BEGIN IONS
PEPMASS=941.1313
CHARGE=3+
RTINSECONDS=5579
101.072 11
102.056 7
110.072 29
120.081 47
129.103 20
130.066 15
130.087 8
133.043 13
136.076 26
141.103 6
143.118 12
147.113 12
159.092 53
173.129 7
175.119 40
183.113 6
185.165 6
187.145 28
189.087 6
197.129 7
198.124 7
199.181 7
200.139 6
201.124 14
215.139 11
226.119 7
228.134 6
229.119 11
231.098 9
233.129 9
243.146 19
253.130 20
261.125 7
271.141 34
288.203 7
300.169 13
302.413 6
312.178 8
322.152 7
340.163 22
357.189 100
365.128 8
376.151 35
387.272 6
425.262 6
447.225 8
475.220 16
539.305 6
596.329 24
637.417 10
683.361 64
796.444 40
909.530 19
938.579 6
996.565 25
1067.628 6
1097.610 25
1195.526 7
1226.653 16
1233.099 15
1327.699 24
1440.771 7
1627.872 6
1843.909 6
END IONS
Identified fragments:
  175.119 y1
  312.178 y2
  425.262 y3
  539.305 y4
  596.329 y5
  683.361 y6
  796.444 y7
  909.530 y8
  996.565 y9
  1097.610 y10
  1226.653 y11
  1327.699 y12
  1440.771 y13
  1843.909 y16
  1233.099 y21²⁺
  357.189 b2
  1195.526 b9
  340.163 b2-NH3
  173.129 internal SL-CO
  183.113 internal SL-H2O
  187.145 internal LT-CO
  189.087 internal TS
  197.129 internal LT-H2O
  200.139 internal NL-CO
  201.124 internal SL
  215.139 internal LT
  228.134 internal NL
  231.098 internal TE
  233.129 internal PY-CO
  261.125 internal PY
  300.169 internal WL
  365.128 internal FGC[Carbamidomethyl]
  376.151 internal PYD
  475.220 internal PYDV
  102.056 immonium E
  110.072 immonium H
  120.081 immonium F
  133.043 immonium C(cam)
  136.076 immonium Y
  159.092 immonium W
Top candidate: NK[GG]PYDVFGC[Carbamidomethyl]WLTETSLISGNLHR
Assignment confidence: confident
Lower-ranked matches: none found
Mods: a diglycine remnant of ubiquitin on K2 and carbamidomethylation on C9; Mass error: +2.4 ppm; Explained intensity: 76%; Bonds covered: 16 of 22; Protein: F-box/WD repeat-containing protein 5 (FBXW5, Q969U6); Order not fixed by the main ion series: N1-K2, P3-F7, G8-C9

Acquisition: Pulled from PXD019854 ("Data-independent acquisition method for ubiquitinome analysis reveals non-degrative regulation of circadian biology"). Origin (species): Homo sapiens. Sample conditions: strain: U2OS; material: cells; treatment: MG132 (proteasome inhibitor); dose: 10 µM; time: 4 h; medium: DMEM with 10% fetal bovine serum; extract: diGly (K-ε-GG) antibody enrichment; fraction: pool P2. Proteins were subjected to digestion with trypsin. Data were collected with HCD fragmentation on Q Exactive.